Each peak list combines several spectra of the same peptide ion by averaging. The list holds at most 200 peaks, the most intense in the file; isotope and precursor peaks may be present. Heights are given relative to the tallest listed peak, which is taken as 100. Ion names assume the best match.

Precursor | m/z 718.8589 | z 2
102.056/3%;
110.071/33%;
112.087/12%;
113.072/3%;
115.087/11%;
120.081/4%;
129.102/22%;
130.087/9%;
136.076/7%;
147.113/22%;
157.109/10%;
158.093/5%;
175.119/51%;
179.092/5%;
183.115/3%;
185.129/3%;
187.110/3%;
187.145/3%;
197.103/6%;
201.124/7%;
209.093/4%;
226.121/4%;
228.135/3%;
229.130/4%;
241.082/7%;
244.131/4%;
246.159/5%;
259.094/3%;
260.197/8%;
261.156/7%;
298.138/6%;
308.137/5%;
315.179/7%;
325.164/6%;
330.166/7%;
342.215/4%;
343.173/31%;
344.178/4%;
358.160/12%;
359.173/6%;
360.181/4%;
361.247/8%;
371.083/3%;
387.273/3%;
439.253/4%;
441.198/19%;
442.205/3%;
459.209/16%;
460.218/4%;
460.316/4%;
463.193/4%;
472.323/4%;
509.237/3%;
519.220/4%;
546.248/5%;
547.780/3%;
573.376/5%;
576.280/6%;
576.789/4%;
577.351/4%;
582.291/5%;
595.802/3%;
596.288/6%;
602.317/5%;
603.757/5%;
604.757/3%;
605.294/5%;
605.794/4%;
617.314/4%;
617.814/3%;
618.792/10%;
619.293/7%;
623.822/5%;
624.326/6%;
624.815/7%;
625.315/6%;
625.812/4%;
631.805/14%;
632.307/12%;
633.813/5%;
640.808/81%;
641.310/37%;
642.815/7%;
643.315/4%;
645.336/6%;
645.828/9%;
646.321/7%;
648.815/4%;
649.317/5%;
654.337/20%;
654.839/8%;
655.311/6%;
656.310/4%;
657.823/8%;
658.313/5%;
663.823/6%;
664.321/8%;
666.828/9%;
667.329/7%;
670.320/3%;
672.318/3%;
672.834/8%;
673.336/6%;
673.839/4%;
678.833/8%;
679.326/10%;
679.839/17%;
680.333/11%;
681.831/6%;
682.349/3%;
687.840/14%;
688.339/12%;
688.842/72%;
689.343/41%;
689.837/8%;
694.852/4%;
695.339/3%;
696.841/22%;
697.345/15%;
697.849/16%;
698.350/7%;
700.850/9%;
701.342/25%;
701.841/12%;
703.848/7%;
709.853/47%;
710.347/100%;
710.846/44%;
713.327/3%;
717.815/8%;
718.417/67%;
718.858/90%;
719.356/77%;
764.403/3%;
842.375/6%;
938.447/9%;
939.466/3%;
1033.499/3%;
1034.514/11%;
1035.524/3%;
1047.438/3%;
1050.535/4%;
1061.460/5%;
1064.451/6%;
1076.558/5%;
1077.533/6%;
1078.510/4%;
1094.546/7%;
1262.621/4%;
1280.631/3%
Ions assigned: 102.056 a1, 112.087 immonium R-NH3, 157.109 y1-H2O, 158.093 y1-NH3, 175.119 y1, 229.130 y2-NH3, 246.159 y2, 315.179 a3, 325.164 b3-H2O, 342.215 y3-NH3, 343.173 b3, 344.178 b3 iso1, 472.323 y4, 509.237 b5-H2O, 547.780 y10^2, 573.376 y5, 596.288 b11^2, 617.314 y11-NH3^2, 617.814 y11-NH3^2 iso1, 631.805 b12^2, 632.307 b12^2 iso1, 645.336 y12-H2O^2, 645.828 y12-NH3^2, 646.321 y12-NH3^2 iso1, 654.337 y12^2, 654.839 y12^2 iso1, 709.853 parent-H2O^2, 710.347 parent-NH3^2, 710.846 parent-NH3^2 iso1, 713.327 b7, 718.858 parent^2, 719.356 parent^2 iso1, 764.403 y7-NH3, 1061.460 b10-NH3, 1076.558 y10-H2O, 1077.533 y10-NH3, 1094.546 y10, 1262.621 b12
Sequences that fit:
* EGRPSEGETLIAR plus a sodium ion in place of a proton (+21.982 Da), site not determined - 0.99
Protein match: Polyribonucleotide nucleotidyltransferase (pnp, P05055)
Protein positions: 81-93
Protein's organism: Escherichia coli

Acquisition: Species of origin: Escherichia coli. The fragments were produced by HCD.